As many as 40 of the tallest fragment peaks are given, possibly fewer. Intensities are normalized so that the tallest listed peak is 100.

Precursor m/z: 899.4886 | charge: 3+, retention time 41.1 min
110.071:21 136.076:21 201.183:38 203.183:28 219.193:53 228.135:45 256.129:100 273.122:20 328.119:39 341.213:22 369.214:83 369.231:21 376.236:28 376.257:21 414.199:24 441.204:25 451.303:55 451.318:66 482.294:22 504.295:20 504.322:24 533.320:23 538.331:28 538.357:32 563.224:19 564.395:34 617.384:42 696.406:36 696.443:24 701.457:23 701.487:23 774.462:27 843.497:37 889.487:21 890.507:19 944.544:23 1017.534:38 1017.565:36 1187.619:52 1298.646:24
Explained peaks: 451.318 y1, 564.395 y2, 701.457 y3, 376.257 b1, 617.384 b3, 1017.565 b7, 110.071 H immonium, 136.076 Y immonium
Possible sequences:
1. (+304.21)-AQISNAQPDDLIDFYHLK(+304.21) | 90%
Mods: an iTRAQ 8-plex tag on the N-terminus and an iTRAQ 8-plex tag on K18
Chemical formula: C108[13C]14H190N30[15N]2O36
Calculated mass: 2695.4431 Da
Measured neutral mass: 2695.444 Da

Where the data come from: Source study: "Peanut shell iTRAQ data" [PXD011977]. The sample under study is from Arachis hypogaea. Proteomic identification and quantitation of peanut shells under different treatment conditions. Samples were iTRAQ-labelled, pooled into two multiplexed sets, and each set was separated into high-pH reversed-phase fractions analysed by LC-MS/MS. Sample conditions: run type: fraction series; material: shell; extract: high-pH reversed-phase peptide fraction; itraq channels: mixed treatment conditions. Cleaved with trypsin. MS instrument: TripleTOF 5600.